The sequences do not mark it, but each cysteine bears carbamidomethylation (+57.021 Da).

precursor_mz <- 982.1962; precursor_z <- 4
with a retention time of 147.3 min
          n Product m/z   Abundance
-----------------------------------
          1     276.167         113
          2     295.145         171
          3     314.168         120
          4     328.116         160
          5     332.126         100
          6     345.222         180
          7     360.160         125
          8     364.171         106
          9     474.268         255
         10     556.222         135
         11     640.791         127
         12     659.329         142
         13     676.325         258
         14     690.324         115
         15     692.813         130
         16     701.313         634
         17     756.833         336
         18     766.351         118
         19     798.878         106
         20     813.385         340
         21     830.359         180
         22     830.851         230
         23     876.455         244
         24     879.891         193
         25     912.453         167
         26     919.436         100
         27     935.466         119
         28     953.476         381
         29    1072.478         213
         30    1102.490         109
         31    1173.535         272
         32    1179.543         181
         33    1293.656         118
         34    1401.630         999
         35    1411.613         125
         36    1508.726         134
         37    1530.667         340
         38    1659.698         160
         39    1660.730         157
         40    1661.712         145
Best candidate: FFSASGDKLPDDVESQIEAMVEEPMTCVHSDELGR
Conf.: highly likely
Competing matches: none found
PTMs: only the fixed ones
Intensity explained: 76%
Backbone bonds with an ion: 15 of 34
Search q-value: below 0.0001
Protein: Phosphoglucosamine mutase (glmM, Q1LLB1)
Observed mass: 3924.756 Da
Order taken from the database: S3-L9, P10-D12, E14-M20, P24-M25, S30-D31, L33-R35
Annotation:
b2: 295.145
int. PDD: 328.116
int. EAM: 332.126
y3: 345.222
int. MVE: 360.160
b3-H2O: 364.171
y4: 474.268
int. PDDVE: 556.222
b12^2+: 640.791
y6: 676.325
b13^2+: 690.324
y12-NH3^2+: 692.813
y12^2+: 701.313
y13-H2O^2+: 756.833
y7: 813.385
y14^2+: 830.359
y15^2+: 879.891
y8: 912.453
b9-H2O: 935.466
b9: 953.476
y9: 1072.478
y10: 1173.535
y12: 1401.630
y13: 1530.667
y14: 1659.698
b30-NH3^2+: 1660.730

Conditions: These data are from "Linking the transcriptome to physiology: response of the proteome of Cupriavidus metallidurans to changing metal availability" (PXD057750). Species sampled: Cupriavidus metallidurans CH34. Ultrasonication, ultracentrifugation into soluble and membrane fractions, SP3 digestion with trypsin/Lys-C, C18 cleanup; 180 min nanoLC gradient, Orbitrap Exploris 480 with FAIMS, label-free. The sample: medium: Tris-buffered mineral salt medium with sodium gluconate. The sample was digested using trypsin. Data were collected with HCD fragmentation on Orbitrap Exploris 480.